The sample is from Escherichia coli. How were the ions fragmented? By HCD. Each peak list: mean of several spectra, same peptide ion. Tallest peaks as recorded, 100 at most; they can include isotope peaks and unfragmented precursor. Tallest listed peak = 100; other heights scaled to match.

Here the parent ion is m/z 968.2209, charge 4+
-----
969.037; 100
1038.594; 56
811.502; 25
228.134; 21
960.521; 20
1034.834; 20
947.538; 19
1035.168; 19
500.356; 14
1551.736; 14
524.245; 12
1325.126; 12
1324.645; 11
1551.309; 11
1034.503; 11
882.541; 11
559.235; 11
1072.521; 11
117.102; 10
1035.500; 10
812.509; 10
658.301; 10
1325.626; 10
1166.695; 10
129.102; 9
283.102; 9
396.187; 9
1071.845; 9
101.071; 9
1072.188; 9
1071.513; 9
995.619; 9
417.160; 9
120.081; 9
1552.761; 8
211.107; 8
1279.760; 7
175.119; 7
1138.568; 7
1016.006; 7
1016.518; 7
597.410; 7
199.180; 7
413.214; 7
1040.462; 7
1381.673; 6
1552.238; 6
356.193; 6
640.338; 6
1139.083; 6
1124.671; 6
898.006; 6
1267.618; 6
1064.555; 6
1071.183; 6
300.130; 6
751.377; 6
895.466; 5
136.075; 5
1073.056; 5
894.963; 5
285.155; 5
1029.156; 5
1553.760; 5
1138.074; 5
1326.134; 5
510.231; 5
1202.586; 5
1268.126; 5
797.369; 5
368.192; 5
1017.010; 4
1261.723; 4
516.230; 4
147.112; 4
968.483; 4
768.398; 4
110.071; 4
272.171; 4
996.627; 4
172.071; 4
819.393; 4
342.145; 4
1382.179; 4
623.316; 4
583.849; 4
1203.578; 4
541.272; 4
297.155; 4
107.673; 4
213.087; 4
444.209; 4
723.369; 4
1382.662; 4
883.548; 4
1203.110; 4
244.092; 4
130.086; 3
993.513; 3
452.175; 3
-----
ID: VQQGNLQPDQIDEEMLN(deam)QHVC(cam)MHELAPVDLVIR (98%)
Modified residues: deamidation on N17 and carbamidomethylation on C21; Elemental formula: C164H265N47O55S3; Explained intensity: 33%; Backbone bonds with an ion: 17 of 32; Protein: Ditrans,polycis-undecaprenyl-diphosphate synthase ((2E,6E)-farnesyl-diphosphate specific) (ispU, P60472); Location: 162-194; Protein's organism: Escherichia coli; Residues the ladder does not order: V1-Q2, N5-L6, P8-Q10, E13-M15, L16-Q18, H19-M22, P27-D29, L30-I32
Labelled peaks: y7+ at 811.502 | b2+ at 228.134 | y4+ at 500.356 | y26++ at 1551.736 | y22++ at 1325.126 | y8+ at 882.541 | y7+ isotope at 812.509 | y22++ isotope at 1325.626 | b4-NH3+ at 396.187 | Imm-Q at 101.071 | y9+ at 995.619 | y26++ 2nd isotope at 1552.761 | b2-NH3+ at 211.107 | y1+ at 175.119 | b4+ at 413.214 | y23++ at 1381.673 | y26++ isotope at 1552.238 | b3+ at 356.193 | b6+ at 640.338 | y10+ at 1124.671 | y21++ at 1267.618 | int. QGN at 300.130 | b7-NH3+ at 751.377 | y15++ isotope at 895.466 | y18++ at 1073.056 | y15++ at 894.963 | int. GNL at 285.155 | y22++ 2nd isotope at 1326.134 | b5-NH3+ at 510.231 | y21++ isotope at 1268.126 | y11+ at 1261.723 | b7+ at 768.398 | Imm-H at 110.071 | y9+ isotope at 996.627 | y23++ isotope at 1382.179 | b6-NH3+ at 623.316 | y23++ 2nd isotope at 1382.662 | y8+ isotope at 883.548